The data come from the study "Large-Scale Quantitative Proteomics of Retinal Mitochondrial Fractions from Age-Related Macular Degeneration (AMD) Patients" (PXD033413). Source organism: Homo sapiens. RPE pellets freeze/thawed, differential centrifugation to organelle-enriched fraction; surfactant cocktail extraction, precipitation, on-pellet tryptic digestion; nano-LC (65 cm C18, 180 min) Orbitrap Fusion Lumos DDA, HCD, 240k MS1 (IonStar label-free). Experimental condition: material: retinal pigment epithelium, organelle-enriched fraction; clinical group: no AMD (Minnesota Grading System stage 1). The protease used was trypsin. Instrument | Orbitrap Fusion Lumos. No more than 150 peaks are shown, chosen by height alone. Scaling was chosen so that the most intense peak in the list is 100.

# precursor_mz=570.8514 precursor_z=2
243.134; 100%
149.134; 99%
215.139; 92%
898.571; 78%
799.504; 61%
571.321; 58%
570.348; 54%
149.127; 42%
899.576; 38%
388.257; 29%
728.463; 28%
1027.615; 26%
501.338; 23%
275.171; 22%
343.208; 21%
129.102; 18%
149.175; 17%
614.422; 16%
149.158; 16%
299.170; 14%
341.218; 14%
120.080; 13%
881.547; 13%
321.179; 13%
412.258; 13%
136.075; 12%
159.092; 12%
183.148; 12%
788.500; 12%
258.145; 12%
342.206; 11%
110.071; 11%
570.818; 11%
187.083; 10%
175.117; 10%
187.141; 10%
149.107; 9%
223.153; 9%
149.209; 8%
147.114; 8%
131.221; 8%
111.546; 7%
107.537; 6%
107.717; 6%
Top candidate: LEVANLLLQK, probability 99%
Molecular formula: C52H93N13O15
Theoretical neutral mass: 1139.6914 Da
Precursor error: -2.8 ppm
Matched intensity: 56%
Protein match: Ankyrin-3 (ANK3, Q12955)
Position in protein: 578-587
Taxon: Homo sapiens
Measured neutral mass: 1139.688 Da
Stretches of unproven order: none
Peak annotations: 243.134 [b2] | 215.139 [a2] | 898.571 [y8] | 799.504 [y7] | 899.576 [y8 iso1] | 388.257 [y3] | 728.463 [y6] | 1027.615 [y9] | 501.338 [y4] | 275.171 [y2] | 129.102 [y1-H2O] | 614.422 [y5] | 299.170 [int ANL] | 341.218 [int NLL] | 881.547 [y8-NH3] | 412.258 [int ANLL] | 258.145 [y2-NH3] | 342.206 [b3] | 147.114 [y1]